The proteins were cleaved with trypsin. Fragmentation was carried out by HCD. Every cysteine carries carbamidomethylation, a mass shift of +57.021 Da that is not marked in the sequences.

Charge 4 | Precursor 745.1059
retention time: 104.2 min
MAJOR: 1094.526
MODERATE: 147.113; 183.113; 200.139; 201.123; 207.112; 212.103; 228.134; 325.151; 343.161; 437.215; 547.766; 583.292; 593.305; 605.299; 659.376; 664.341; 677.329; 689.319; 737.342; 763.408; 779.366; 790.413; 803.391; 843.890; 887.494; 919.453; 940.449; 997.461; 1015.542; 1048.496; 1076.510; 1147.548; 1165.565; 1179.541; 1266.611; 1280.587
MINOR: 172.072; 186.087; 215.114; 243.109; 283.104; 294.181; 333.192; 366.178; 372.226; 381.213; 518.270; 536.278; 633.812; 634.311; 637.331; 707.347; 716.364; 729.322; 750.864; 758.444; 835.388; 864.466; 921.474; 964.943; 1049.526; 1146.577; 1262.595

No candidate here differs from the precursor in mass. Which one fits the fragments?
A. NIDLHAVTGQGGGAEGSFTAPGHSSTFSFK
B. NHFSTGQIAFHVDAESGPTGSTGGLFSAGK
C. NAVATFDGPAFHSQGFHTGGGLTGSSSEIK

The answer is A, NIDLHAVTGQGGGAEGSFTAPGHSSTFSFK. Tally of matched b and y ions: 25 for A, 1 for B and 5 for C.

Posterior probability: 99%
Ion assignments:
| m/z | ion |
|---|---|
| 1094.53 | y10 |
| 200.14 | a2 |
| 547.77 | y10(2+) |
| 763.41 | b7 |
| 1165.57 | y11 |
| 664.34 | b6 |
| 803.39 | y7 |
| 343.16 | b3 |
| 779.37 | y15(2+) |
| 1266.61 | y12 |
| 593.31 | b5 |
| 325.15 | b3-H2O |
| 843.89 | y16(2+) |
| 228.13 | b2 |
| 147.11 | y1 |
| 583.29 | y11(2+) |
| 1147.55 | y11-H2O |
| 1076.51 | y10-H2O |
| 437.22 | internal DLHA |
| 201.12 | internal VT |
| 940.45 | y8 |
| 183.11 | internal VT-H2O |
| 964.94 | y20(2+) |
| 864.47 | b8 |
| 186.09 | internal GQ |
| 716.36 | y6 |
| 381.21 | y3 |
| 921.47 | b9 |
| 294.18 | y2 |
| 1049.53 | b10 |
| 366.18 | internal DLH |
| 243.11 | internal GQG |
| 707.35 | y13(2+) |
| 634.31 | y12(2+) iso1 |
| 750.86 | y14(2+) |
| 633.81 | y12(2+) |
| 172.07 | internal GGG |